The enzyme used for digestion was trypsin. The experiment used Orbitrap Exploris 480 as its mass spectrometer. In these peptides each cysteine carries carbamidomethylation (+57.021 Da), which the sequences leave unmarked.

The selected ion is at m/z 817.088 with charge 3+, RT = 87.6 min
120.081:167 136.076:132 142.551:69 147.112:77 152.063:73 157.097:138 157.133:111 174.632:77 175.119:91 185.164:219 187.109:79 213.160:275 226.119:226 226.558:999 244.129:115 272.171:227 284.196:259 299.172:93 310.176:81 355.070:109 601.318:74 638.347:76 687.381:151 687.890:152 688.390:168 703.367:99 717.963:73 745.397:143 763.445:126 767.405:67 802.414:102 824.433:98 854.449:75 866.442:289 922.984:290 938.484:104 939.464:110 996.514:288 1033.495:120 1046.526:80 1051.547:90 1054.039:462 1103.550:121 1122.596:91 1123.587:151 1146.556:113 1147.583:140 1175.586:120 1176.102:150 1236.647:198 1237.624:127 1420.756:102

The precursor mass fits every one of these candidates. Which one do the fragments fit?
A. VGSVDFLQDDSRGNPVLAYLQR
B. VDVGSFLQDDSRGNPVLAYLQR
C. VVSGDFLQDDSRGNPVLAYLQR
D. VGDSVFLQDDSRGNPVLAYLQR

Candidate A. Compare the matched b and y ions: 12 for A, 8 for B, 9 for C and 9 for D.

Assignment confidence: 0.99
Marked peaks: y1 = 175.119, y6 = 763.445, y12²⁺ = 687.381, y14²⁺ = 802.414, y15²⁺ = 866.442, y16²⁺ = 922.984, y17²⁺ = 996.514, y18²⁺ = 1054.039, y19²⁺ = 1103.550, y21²⁺ = 1175.586, b2 = 157.097, b3 = 244.129, b3-H2O = 226.119, imm(F) = 120.081, imm(Y) = 136.076
Apparently also in the isolation window: VLALNALNWTVQYK, 2+, precursor 816.96. Ions: y1 = 147.112, b2 = 213.160, b3 = 284.196, y2 = 310.176, y5 = 638.347, y6 = 824.433, y9 = 1122.596, y12 = 1420.756